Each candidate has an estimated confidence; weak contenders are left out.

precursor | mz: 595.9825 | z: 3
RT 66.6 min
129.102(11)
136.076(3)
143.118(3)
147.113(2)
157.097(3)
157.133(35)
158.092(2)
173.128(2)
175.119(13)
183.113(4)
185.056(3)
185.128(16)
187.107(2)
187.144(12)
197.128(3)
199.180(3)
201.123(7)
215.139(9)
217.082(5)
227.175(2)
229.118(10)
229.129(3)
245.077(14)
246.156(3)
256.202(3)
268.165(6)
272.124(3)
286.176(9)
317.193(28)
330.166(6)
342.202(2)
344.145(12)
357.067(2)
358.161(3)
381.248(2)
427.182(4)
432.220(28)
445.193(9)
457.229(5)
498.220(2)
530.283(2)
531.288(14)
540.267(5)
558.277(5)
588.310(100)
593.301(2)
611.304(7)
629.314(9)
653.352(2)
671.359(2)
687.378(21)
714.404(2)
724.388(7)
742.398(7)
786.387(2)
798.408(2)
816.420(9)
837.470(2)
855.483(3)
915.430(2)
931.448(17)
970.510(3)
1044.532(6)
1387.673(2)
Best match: AITLDDLLDEVGVDAAR
Reliability: 99%
Modifications: none; Precursor error: +5.6 ppm; Bonds covered: 14 of 16; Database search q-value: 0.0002; Observed mass: 1784.926 Da; Stretches of unproven order: A1-I2
Matched peaks: 588.310 y(6), 157.133 a(2), 432.220 y(4), 317.193 y(3), 687.378 y(7), 931.448 y(9), 185.128 b(2), 245.077 DE internal, 531.288 y(5), 175.119 y(1), 187.144 IT-CO internal, 344.145 LDD internal, 129.102 VG-CO internal, 229.118 LD internal, 816.420 y(8), 445.193 TLDD internal, 286.176 b(3), 629.314 b(6), 215.139 IT internal, 742.398 b(7), 611.304 b(6)-H2O, 201.123 LD-CO internal, 724.388 b(7)-H2O, 1044.532 y(10), 330.166 TLD internal, 268.165 b(3)-H2O, 217.082 DE-CO internal, 457.229 LDDL internal, 157.097 VG internal, 229.129 y(2)-NH3, 246.156 y(2), 272.124 GVD internal, 970.510 b(9), 199.180 LL-CO internal, 197.128 IT-H2O internal, 855.483 b(8), 358.161 LDE internal, 1387.673 y(13), 158.092 y(1)-NH3, 342.202 DLL internal, 381.248 b(4)-H2O, 227.175 LL internal, 714.404 a(7), 798.408 y(8)-H2O, 837.470 b(8)-H2O

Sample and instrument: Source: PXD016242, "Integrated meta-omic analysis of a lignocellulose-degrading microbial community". Conditions of this sample: organism: SEM1b microbial consortium (Ruminiclostridium thermocellum, Coprothermobacter proteolyticus, Methanothermobacter thermautotrophicus and others); material: cells from culture; medium: spruce cellulose medium; time: 23 h. Proteolytic enzyme: trypsin. The instrument in this experiment was Q Exactive; ions were fragmented by HCD.